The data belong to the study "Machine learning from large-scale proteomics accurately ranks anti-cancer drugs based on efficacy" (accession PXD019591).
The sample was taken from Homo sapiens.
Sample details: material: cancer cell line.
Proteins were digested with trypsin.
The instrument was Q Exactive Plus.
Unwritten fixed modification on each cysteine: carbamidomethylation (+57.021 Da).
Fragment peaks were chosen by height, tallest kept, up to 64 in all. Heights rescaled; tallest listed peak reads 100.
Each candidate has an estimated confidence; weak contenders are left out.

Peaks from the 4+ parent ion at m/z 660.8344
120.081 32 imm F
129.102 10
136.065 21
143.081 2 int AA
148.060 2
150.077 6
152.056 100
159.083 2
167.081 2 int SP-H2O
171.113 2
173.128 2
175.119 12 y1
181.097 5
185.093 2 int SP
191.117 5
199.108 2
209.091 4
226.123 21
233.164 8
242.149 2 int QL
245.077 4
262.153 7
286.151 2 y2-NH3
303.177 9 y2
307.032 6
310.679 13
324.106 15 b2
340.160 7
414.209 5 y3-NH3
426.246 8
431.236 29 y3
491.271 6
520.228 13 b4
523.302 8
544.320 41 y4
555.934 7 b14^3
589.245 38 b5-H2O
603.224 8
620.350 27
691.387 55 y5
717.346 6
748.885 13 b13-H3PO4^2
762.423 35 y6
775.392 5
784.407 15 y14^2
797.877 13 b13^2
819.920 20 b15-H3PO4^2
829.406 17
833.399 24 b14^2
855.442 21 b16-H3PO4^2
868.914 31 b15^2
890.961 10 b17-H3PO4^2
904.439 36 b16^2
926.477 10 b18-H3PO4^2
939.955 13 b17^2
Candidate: RS(ph)PVSPQLQQQHQAAAAAFLQQR
Probability: 0.98
Modifications: phosphorylation on S2
Precursor mass error: +0.1 ppm
Bonds covered: 13 of 22
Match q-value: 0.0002
From protein: Cytoplasmic polyadenylation element-binding protein 2 (CPEB2, Q7Z5Q1)
Protein positions: 88-110
Taxon: Homo sapiens